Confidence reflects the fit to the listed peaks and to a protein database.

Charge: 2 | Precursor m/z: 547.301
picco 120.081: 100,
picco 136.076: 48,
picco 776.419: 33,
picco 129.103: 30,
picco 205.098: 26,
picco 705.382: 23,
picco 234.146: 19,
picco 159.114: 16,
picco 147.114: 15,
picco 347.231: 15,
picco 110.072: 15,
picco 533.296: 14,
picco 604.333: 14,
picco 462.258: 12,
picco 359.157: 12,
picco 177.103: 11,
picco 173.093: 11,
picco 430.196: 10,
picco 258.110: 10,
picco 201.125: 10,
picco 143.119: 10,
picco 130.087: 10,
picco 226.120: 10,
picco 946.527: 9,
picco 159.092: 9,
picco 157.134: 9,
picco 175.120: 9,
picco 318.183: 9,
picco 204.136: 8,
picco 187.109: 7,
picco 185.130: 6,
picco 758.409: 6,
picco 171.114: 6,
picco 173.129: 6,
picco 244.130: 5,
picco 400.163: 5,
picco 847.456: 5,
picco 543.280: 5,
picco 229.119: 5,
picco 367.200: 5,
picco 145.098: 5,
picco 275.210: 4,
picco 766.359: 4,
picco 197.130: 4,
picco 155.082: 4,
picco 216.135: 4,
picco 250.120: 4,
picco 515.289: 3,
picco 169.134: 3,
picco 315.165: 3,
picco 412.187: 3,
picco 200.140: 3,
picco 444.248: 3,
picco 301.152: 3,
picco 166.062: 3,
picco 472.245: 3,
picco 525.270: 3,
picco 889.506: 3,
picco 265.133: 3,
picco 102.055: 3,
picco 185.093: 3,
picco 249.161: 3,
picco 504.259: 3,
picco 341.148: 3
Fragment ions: 120.081 [imm. F], 129.103 [y1-H2O], 130.087 [y1-NH3], 143.119 [int(GI-CO)], 145.098 [int(AT-CO)], 147.114 [y1], 155.082 [int(AT-H2O)], 157.134 [int(IA-CO)], 171.114 [int(GI)], 173.093 [int(AT)], 173.129 [int(LS-CO)], 177.103 [a2], 185.130 [int(IA)], 201.125 [int(LS)], 205.098 [b2], 216.135 [y2-H2O], 226.120 [int(ATA-H2O)], 229.119 [int(DL)], 234.146 [y2], 244.130 [int(ATA)], 258.110 [int(AAD)], 315.165 [int(ATAA)], 318.183 [b3], 347.231 [y3], 359.157 [int(TAAD)], 444.248 [y4-H2O], 462.258 [y4], 515.289 [y5-H2O], 533.296 [y5], 604.333 [y6], 705.382 [y7], 758.409 [y8-H2O], 776.419 [y8], 889.506 [y9], 946.527 [y10]
Candidate sequences:
1. FGIATAADLSK | 99%
Elemental formula: C49H80N12O16; Theoretical neutral mass: 1092.5815 Da; Explained intensity: 70%; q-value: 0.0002; Precursor neutral mass: 1092.587 Da

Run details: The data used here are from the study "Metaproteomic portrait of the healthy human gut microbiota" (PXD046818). Proteins were proteolysed with trypsin. The peptide ions were fragmented by HCD; the mass spectrometer was orbitrap.